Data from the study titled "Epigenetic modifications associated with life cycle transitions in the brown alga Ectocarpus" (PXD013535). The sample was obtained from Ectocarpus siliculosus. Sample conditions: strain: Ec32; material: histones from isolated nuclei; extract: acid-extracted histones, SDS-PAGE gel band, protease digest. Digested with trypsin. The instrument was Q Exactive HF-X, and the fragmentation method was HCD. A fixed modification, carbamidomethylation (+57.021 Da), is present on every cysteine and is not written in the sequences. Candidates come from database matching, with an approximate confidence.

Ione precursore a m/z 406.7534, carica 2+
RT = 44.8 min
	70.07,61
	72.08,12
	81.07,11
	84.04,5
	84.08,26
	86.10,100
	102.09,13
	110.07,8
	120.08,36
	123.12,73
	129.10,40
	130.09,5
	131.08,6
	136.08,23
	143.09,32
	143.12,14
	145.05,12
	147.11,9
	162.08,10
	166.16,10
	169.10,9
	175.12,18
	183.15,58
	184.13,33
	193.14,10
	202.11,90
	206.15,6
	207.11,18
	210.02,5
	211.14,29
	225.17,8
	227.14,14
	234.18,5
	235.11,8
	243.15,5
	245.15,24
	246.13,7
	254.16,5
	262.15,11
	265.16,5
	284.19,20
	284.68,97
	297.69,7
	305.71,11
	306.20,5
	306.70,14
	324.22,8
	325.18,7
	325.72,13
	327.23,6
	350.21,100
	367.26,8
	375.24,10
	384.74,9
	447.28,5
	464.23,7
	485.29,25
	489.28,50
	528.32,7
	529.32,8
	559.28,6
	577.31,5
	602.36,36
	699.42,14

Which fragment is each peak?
[(70.07, "imm(P)"), (86.10, "imm(L/I)"), (175.12, "y1"), (183.15, "a2"), (211.14, "b2"), (262.15, "y2"), (325.18, "int PLN"), (350.21, "y6++"), (375.24, "y3"), (489.28, "y4"), (602.36, "y5"), (699.42, "y6")]

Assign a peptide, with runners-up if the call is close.
LPLNISR (almost certain, 99%)

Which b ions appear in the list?
b2.